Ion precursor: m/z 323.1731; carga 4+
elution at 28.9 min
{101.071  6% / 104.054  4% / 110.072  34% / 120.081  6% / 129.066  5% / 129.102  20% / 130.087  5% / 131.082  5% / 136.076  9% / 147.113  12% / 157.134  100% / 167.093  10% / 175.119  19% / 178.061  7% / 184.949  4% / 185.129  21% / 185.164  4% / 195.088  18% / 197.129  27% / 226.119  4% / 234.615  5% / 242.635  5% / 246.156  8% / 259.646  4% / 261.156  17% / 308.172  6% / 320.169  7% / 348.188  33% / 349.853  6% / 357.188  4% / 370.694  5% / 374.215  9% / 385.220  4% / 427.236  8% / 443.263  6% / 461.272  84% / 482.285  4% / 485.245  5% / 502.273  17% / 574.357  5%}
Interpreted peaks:
| m/z | ion |
|---|---|
| 175.12 | y1 +R |
| 246.16 | y2 +A |
| 374.22 | y3 +Q |
| 502.27 | y4 +Q |
| 320.17 | y5++ +H |
| 370.69 | y6++ +T |
| 427.24 | y7++ +L |
| 349.85 | y9+++ +GH |
| 357.19 | y3-NH3 |
| 485.25 | y4-NH3 |
| 308.17 | int LGH |
| 101.07 | imm Q |
| 110.07 | imm H |
First choice: ELGHLTHQQAR
Conf.: confident, 99%
Modified residues: none | Monoisotopic mass: 1288.6636 Da | Bond coverage: 8 of 10 | Source protein: Endoplasmic reticulum transmembrane helix translocase (ATP13A1, Q9HD20) | Organism: Homo sapiens | Observed mass: 1288.663 Da

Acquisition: Sample organism: Homo sapiens. Sample conditions: material: high-grade serous ovarian tumour tissue; clinical group: high-grade serous ovarian cancer. The peptides come from proteins digested with trypsin. The method of fragmentation was HCD.